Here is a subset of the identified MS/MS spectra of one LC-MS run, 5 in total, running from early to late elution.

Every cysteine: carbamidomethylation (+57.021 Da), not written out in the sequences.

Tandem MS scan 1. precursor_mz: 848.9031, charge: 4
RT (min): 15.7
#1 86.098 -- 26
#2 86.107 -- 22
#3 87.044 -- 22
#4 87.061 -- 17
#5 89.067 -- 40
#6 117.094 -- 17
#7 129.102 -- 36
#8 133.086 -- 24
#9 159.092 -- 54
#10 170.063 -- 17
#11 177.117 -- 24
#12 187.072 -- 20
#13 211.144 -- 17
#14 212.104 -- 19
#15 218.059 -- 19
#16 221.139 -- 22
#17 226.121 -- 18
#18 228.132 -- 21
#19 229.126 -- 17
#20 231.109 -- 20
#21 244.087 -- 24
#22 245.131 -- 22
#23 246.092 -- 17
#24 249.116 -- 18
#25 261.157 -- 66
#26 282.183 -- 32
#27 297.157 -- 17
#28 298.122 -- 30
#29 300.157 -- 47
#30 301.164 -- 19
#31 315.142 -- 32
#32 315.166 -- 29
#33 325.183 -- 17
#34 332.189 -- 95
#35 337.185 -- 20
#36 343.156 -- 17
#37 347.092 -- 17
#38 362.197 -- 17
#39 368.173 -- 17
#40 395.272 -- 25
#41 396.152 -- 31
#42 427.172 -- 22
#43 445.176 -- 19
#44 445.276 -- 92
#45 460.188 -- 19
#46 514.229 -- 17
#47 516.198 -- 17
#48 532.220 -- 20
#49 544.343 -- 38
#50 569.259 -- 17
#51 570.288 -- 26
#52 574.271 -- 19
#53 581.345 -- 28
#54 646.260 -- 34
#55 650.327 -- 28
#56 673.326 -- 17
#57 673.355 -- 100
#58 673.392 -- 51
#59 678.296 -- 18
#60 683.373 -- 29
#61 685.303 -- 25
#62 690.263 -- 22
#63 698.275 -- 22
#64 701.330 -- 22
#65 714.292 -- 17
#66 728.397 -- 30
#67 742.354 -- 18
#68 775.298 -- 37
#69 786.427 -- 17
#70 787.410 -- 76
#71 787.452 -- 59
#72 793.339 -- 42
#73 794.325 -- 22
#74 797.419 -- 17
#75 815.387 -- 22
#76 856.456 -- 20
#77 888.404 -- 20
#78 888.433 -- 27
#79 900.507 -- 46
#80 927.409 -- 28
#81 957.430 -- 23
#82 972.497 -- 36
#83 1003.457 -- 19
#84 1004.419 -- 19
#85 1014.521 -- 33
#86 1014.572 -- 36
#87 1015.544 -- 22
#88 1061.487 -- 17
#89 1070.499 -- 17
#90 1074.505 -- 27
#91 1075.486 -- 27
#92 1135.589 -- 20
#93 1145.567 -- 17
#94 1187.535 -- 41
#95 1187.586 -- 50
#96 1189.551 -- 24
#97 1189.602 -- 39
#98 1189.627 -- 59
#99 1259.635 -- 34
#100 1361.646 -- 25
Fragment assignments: 261.157 (y2 +NK) | 332.189 (y3 +A) | 445.276 (y4 +I) | 544.343 (y5 +V) | 673.392 (y6 +E) | 900.507 (y8 +LN) | 1014.572 (y9 +N) | 1259.635 (y11 +NM) | 187.072 (b2 +GE) | 300.157 (b3 +L) | 460.188 (b4 +C) | 646.260 (b6 +GE) | 1003.457 (b9 +FPL) | 1074.505 (b10 +A) | 1187.586 (b11 +I) | 129.102 (y1-H2O) | 315.166 (y3-NH3) | 815.387 (y15-NH3^2+) | 775.298 (b7-H2O) | 282.183 (internal-PLA) | 581.345 (internal-PLAIW) | 86.098 (imm L/I) | 159.092 (imm W)
Interpretation: GELCGEFPLAIWQTGSGTQTNMNLNEVIANK
Conf.: almost certain, 99%
Lower-ranked matches: none found

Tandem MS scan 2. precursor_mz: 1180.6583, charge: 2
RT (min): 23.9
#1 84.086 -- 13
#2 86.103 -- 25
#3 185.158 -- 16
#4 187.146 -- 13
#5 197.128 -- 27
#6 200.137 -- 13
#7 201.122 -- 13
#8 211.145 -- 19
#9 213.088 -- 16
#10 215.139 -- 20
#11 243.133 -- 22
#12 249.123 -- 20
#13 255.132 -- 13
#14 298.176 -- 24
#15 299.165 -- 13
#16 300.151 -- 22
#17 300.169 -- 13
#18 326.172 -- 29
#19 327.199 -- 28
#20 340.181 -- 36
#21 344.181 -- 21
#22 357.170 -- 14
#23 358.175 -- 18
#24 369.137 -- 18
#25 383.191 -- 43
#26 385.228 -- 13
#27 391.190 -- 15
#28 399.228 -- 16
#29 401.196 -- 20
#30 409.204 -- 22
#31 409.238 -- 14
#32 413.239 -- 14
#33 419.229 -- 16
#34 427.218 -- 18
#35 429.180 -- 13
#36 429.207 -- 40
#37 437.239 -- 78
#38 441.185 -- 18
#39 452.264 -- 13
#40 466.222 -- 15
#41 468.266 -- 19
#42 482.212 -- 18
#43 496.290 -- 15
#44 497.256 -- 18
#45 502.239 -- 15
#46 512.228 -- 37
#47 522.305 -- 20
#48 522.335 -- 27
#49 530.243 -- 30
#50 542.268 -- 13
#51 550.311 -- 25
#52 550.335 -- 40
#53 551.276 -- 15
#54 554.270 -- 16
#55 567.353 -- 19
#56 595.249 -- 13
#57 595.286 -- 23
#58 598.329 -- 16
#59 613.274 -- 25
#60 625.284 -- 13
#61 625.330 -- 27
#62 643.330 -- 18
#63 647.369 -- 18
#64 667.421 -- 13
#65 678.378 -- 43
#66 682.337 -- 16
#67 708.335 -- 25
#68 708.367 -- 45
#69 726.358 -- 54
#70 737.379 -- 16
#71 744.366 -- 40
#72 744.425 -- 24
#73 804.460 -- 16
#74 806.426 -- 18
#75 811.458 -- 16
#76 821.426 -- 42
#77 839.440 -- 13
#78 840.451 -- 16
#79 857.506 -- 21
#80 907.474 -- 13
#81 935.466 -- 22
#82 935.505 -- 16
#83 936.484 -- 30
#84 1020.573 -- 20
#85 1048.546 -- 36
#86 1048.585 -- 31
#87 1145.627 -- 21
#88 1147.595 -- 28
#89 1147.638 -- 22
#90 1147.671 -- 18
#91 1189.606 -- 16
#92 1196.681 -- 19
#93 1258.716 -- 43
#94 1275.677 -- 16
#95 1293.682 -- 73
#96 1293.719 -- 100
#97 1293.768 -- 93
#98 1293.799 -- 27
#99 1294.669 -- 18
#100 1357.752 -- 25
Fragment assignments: 744.425 (y6) | 857.506 (y7 +I) | 1196.681 (y10 +PLE) | 1293.719 (y11 +P) | 647.369 (y11^2+) | 300.151 (b3 +ADI) | 530.243 (b5 +ET) | 643.330 (b6 +L) | 744.366 (b7 +T) | 512.228 (b5-H2O) | 625.330 (b6-H2O) | 726.358 (b7-H2O) | 839.440 (b8-H2O) | 936.484 (b9-H2O)
Interpretation: ADIETLTIPIPPLEIQQEIVK
Conf.: highly likely, 85%
Lower-ranked matches: none found

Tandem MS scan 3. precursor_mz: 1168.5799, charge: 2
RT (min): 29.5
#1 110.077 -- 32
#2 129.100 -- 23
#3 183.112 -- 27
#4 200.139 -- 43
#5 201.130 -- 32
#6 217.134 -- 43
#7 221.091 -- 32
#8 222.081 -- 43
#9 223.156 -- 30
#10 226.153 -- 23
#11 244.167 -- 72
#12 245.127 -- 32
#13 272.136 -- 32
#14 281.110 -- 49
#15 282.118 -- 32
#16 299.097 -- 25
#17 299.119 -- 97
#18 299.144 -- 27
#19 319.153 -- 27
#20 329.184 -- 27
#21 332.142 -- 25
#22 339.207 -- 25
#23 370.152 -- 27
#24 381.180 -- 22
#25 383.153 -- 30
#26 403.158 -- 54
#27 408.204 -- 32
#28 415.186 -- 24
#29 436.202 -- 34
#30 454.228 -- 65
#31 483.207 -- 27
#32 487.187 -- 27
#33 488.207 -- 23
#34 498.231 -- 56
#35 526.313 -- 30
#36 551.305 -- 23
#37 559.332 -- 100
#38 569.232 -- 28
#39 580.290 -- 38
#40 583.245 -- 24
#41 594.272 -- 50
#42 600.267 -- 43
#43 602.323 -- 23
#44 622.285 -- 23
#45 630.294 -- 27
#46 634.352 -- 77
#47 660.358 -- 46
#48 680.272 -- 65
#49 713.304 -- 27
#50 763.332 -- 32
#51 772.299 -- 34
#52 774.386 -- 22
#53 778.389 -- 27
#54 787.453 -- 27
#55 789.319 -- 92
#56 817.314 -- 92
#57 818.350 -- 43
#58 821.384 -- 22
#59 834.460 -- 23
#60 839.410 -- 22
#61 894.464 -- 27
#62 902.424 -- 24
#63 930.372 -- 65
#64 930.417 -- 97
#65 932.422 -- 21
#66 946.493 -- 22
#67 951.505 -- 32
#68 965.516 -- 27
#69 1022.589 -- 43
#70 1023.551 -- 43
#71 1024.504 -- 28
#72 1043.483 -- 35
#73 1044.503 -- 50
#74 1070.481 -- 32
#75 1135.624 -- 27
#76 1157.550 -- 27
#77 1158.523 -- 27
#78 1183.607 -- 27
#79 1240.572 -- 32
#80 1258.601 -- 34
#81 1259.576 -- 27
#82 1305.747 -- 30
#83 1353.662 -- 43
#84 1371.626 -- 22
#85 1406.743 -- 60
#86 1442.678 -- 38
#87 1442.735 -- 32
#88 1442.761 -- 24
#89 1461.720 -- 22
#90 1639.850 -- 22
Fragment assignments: 244.167 (y2 +PK) | 559.332 (y5 +PFA) | 894.464 (y8 +AYT) | 965.516 (y9 +A) | 1406.743 (y13) | 403.158 (b4) | 680.272 (b6 +NY) | 817.314 (b7 +H) | 930.417 (b8 +L) | 1043.483 (b9 +L) | 1157.550 (b10 +N) | 1258.601 (b11 +T) | 1442.678 (b13 +IA) | 1240.572 (b11-H2O) | 1353.662 (b12-H2O) | 902.424 (a8) | 329.184 (internal-LNT)
Interpretation: (pyro)-QYGANYHLLNTIAAYTPFAPK
Conf.: almost certain, 99%
Lower-ranked matches: none found

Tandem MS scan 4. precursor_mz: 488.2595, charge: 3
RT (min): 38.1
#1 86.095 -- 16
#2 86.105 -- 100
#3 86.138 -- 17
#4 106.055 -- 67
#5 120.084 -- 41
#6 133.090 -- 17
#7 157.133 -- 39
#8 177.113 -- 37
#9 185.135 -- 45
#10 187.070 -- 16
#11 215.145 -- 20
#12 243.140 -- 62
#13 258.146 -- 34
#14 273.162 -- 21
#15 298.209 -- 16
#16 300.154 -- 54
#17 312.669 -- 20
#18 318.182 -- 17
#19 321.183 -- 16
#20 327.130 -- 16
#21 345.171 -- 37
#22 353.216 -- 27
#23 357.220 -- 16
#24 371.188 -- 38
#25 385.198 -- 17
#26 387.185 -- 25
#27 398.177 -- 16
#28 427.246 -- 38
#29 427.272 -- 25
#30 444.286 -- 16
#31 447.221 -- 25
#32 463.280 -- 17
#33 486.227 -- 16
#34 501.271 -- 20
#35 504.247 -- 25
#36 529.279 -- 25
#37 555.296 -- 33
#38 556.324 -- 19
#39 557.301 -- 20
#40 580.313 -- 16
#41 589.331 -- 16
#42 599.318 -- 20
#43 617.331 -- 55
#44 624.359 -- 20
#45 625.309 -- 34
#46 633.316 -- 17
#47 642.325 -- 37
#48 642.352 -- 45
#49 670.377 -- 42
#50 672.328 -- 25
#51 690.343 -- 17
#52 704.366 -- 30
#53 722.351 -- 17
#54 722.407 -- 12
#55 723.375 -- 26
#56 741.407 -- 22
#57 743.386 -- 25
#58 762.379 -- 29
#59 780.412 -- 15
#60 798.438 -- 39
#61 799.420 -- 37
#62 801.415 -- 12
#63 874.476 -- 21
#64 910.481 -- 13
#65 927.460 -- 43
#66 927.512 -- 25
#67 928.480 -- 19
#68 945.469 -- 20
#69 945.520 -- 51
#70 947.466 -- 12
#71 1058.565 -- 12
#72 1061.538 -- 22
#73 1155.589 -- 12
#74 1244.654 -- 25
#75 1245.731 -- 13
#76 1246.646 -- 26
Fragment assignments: 298.209 (b3 +ALL) | 642.352 (b6 +EQS) | 741.407 (b7 +V) | 798.438 (b8 +G) | 945.520 (b9 +F) | 1244.654 (b12 +LEG) | 258.146 (y3-H2O) | 387.185 (y4-H2O) | 704.366 (y7-H2O) | 625.309 (b6-NH3) | 780.412 (b8-H2O) | 927.512 (b9-H2O) | 928.480 (b9-NH3) | 157.133 (a2) | 300.154 (internal-LEG) | 318.182 (internal-GFL) | 447.221 (internal-GFLE) | 86.095 (imm L/I)
Interpretation: ALLEQSVGFLEGLS
Conf.: highly likely, 90%
Lower-ranked matches: none found

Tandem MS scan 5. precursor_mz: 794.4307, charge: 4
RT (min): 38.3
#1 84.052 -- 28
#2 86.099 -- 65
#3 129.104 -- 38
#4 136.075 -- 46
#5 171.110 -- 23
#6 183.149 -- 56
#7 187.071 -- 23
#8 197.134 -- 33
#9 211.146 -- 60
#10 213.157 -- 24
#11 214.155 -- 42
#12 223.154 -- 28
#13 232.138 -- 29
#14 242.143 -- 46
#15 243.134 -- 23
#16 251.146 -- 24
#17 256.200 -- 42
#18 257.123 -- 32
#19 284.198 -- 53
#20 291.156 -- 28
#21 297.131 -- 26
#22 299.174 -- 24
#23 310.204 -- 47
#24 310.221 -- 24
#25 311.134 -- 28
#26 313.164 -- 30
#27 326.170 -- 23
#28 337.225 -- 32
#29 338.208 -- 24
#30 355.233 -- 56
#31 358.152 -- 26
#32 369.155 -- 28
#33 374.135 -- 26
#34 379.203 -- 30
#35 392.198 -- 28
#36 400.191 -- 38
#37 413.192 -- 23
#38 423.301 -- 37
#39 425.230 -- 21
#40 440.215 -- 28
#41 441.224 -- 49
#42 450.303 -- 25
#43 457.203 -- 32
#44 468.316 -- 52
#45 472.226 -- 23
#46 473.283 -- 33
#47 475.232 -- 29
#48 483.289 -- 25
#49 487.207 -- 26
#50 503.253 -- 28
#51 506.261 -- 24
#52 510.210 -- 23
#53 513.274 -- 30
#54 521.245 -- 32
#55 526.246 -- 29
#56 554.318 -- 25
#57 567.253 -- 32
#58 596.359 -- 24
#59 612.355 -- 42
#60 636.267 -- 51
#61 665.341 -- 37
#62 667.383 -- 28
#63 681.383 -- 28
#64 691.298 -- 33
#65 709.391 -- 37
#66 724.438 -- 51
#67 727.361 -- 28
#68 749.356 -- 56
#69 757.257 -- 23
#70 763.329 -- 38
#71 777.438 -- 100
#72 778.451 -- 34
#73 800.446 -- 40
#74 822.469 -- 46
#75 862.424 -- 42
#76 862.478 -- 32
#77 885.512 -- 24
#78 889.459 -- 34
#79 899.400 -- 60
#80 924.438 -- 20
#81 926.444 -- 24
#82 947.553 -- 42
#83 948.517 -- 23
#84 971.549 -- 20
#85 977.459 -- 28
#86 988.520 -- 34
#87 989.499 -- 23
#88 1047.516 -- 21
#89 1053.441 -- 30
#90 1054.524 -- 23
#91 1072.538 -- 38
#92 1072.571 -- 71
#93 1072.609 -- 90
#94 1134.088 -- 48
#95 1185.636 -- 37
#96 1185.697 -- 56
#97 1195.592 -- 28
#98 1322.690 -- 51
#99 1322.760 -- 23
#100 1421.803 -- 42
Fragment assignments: 749.356 (y7) | 1072.571 (y10 +PII) | 1421.803 (y13 +VHL) | 947.553 (y17^2+) | 1134.088 (y21^2+) | 355.233 (b3 +QIL) | 468.316 (b4 +I) | 724.438 (b6 +QQ) | 503.253 (y5-H2O) | 337.225 (b3-H2O) | 338.208 (b3-NH3) | 450.303 (b4-H2O) | 778.451 (b7-NH3) | 214.155 (a2) | 326.170 (internal-DPI) | 440.215 (internal-NDPI) | 483.289 (internal-LIQQ) | 681.383 (internal-PIILDE) | 86.099 (imm L/I) | 136.075 (imm Y)
Interpretation: QILIQQALGSNDPIVYVHLPIILDETSGK
Conf.: highly likely, 90%
Lower-ranked matches: none found

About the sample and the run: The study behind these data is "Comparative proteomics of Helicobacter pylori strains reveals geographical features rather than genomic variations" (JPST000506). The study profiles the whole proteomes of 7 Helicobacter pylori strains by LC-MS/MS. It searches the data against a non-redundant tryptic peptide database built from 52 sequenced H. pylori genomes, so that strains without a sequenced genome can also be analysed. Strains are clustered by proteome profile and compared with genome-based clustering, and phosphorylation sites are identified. Conditions of this sample: organism: Helicobacter pylori. Proteolytic enzyme: trypsin.